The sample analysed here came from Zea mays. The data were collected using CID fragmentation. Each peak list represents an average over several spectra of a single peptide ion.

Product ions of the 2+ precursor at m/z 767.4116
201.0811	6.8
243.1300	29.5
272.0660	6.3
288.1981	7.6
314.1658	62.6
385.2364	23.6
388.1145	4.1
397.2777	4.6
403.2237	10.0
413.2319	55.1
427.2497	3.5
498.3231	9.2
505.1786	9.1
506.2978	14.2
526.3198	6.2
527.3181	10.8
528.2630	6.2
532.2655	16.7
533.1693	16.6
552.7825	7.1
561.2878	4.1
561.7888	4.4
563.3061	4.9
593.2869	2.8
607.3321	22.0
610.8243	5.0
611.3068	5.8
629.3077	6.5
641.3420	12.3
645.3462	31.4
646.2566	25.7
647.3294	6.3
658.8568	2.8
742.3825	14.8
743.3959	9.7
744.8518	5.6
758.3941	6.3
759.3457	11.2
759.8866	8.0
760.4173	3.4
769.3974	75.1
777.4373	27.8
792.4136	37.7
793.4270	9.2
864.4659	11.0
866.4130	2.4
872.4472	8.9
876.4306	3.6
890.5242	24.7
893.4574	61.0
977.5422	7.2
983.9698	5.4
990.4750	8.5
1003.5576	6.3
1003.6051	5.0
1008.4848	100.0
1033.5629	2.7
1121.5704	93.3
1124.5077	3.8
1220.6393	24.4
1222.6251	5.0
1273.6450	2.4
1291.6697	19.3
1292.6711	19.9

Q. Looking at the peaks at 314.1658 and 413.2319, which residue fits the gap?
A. Spacing 99.0661 -> valine (V), residue mass 99.0684.

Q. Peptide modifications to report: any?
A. No.

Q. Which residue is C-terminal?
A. Arginine (R).

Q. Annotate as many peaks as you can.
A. y2 (288.20), y3 (403.22), y4 (532.27), y5 (645.35), y6 (792.41), y7 (893.46), y8 (1008.48), y9 (1121.57), y9(2+) (561.29), y10 (1220.64), y10(2+) (610.82), y11 (1291.67), b2 (243.13), b3 (314.17), b4 (413.23), b5 (526.32), b6 (641.34), b7 (742.38), y7-NH3 (876.43), y8-H2O (990.48), y11-H2O (1273.65), a4 (385.24), a5 (498.32), parent-H2O(2+) (758.39), internal-EA (201.08), y9(2+) isotope (561.79), b7 isotope (743.40), y6 isotope (793.43), y11 isotope (1292.67)

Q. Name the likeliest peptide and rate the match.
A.
#1 IEAVLDTFLEDLR 0.99

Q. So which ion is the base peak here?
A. m/z 1008.4848 corresponds to y8, i.e. the last 8 residues (DTFLEDLR), charge 1+.

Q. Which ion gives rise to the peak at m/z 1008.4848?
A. That peak, m/z 1008.4848, is y8: the last 8 residues (DTFLEDLR), charge 1+.